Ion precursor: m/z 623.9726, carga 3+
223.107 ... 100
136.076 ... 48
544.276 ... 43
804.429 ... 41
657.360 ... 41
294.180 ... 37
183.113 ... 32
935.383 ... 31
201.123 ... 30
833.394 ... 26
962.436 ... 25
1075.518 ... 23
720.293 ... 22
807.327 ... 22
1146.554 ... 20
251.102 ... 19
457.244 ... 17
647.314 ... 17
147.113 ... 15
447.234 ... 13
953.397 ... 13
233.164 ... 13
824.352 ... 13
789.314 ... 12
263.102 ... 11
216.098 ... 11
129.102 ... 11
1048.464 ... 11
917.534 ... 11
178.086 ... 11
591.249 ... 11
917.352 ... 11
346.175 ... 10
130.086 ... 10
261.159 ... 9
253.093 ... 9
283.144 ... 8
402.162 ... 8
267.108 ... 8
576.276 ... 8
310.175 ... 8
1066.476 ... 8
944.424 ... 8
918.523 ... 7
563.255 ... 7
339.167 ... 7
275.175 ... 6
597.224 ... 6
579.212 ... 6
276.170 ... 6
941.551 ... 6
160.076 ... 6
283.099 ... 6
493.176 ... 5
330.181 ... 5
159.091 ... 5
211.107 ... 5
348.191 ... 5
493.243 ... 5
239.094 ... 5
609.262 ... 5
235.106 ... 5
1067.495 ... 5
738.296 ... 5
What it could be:
  EVQDHESQLFLSYFK: 99%
Modifications: none
Calculated mass: 1868.8945 Da
Bond coverage: 8 of 14
Precursor neutral mass: 1868.896 Da
Residues the ladder does not order: E1-H5, E6-Q8
Fragment assignments: [(129.10, "y1-18"), (130.09, "y1-17"), (136.08, "imm(Y)"), (147.11, "y1"), (201.12, "a2"), (211.11, "b2-18"), (216.10, "int. SQ"), (223.11, "int. SY-28"), (233.16, "int. LF-28"), (251.10, "int. SY"), (253.09, "int. DH"), (261.16, "int. LF"), (267.11, "int. HE"), (276.17, "y2-18"), (294.18, "y2"), (330.18, "int. FLS-18"), (339.17, "b3-18"), (348.19, "int. FLS"), (457.24, "y3"), (544.28, "y4"), (591.25, "b5-18"), (609.26, "b5"), (657.36, "y5"), (720.29, "b6-18"), (804.43, "y6"), (807.33, "b7-18"), (935.38, "b8-18"), (953.40, "b8"), (1048.46, "b9-18"), (1066.48, "b9")]

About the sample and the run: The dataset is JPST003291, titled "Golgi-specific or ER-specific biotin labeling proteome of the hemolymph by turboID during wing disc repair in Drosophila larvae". This sample is of Drosophila melanogaster origin. Sample conditions: material: larval hemolymph; genotype: fat body Mgat2-V5-TurboID (Golgi-targeted); treatment: wing disc ablation. The proteins were cleaved with trypsin. Peptides were fragmented with HCD and the spectra were recorded on Q Exactive.